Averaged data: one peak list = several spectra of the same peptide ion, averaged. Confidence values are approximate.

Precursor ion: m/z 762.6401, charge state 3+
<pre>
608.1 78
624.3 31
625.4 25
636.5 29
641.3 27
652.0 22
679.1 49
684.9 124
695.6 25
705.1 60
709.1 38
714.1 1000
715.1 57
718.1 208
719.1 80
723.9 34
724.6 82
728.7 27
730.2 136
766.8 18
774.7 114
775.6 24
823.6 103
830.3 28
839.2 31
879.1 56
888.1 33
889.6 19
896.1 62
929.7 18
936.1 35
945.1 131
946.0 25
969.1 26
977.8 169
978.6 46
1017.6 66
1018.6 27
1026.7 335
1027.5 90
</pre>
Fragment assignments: 945.1 y15++, 1026.7 y16++, 641.3 b5, 714.1 b17+++, 718.1 y12-H3PO4++, 774.7 y13-H3PO4++, 977.8 y16-H3PO4++, 823.6 y13++ or b14-H3PO4++, 730.2 precursor-H3PO4+++
Match: SFYNEIYS[Phospho]DDDEGKC[Carbamidomethyl]VHK (0.80); else SFYNEIY[Phospho]SDDDEGKC[Carbamidomethyl]VHK (0.10)

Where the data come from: Sample from Plasmodium falciparum. For these spectra the fragmentation method was CID. Expect fragment mass errors of up to 0.5 m/z.